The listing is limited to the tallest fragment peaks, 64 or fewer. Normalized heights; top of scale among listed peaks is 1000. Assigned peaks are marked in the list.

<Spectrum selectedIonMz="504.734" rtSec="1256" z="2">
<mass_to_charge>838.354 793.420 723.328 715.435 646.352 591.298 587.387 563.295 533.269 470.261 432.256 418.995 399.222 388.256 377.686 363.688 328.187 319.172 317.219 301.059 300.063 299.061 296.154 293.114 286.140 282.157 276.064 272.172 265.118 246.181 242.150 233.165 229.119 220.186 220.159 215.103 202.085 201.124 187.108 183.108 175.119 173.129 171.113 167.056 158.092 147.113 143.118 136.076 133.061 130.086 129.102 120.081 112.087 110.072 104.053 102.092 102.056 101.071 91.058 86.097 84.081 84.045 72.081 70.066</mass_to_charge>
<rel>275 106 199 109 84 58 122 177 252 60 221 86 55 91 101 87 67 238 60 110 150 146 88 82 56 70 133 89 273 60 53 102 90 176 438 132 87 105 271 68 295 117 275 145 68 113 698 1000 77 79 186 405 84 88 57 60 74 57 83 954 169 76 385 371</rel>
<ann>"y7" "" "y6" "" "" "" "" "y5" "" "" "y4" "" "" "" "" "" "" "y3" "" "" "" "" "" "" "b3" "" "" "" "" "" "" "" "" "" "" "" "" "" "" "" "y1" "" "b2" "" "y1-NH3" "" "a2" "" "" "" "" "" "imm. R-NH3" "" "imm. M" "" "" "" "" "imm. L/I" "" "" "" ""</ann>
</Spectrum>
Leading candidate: GLDC[Carbamidomethyl]MLGSR, probability 99%
Modified residues: carbamidomethylation on C4; Elemental formula: C39H69N13O14S2; Calculated monoisotopic mass: 1007.4528 Da; Backbone bonds with an ion: 6 of 8; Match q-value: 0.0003; Neutral mass: 1007.453 Da

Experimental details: Species of origin: Toxoplasma gondii RH. The sample: strain: RH TIR1; material: tachyzoites grown in human foreskin fibroblasts; genotype: VMP1 auxin-inducible degron, HA-tagged; treatment: no auxin (IAA); time: 48 h post-infection; extract: anti-HA immunoprecipitate. Proteolysis: trypsin. Spectra were recorded on Q Exactive HF using HCD fragmentation.